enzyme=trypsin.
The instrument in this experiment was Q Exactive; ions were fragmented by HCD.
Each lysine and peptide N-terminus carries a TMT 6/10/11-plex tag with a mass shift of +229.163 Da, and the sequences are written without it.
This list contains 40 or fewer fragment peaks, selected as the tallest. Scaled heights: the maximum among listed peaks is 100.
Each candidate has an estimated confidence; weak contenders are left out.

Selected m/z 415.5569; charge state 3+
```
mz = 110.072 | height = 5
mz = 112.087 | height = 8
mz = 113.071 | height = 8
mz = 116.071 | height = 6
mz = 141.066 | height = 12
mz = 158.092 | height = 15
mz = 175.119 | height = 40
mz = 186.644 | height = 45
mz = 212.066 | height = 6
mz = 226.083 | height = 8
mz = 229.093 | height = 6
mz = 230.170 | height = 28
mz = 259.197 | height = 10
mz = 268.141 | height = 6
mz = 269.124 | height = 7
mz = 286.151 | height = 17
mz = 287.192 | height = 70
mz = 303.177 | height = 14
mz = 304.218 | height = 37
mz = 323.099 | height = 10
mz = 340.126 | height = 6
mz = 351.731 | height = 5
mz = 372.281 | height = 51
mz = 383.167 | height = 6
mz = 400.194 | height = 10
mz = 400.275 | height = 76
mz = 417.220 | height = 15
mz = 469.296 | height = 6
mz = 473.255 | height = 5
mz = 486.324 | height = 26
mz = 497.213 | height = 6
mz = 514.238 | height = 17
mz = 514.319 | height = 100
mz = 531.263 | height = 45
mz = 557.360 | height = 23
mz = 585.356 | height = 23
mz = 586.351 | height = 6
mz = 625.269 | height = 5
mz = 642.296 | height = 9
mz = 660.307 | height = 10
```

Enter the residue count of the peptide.
Length: 9 residues.

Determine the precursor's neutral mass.
(m/z − 1.00728) × 3 = 1243.649 Da.

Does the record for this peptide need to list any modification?
No, there is none to report.

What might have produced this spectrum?
GINAENNQR
Posterior probability: 0.99

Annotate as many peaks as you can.
imm R-NH3 112.087 | y1-NH3 158.092 | y1 175.119 | internal NN 229.093 | tag ion 230.170 | a1 259.197 | y2-NH3 286.151 | b1 287.192 | y2 303.177 | a2 372.281 | y3-NH3 400.194 | b2 400.275 | y3 417.220 | a3 486.324 | y4-NH3 514.238 | b3 514.319 | y4 531.263 | a4 557.360 | b4 585.356 | y5-H2O 642.296 | y5 660.307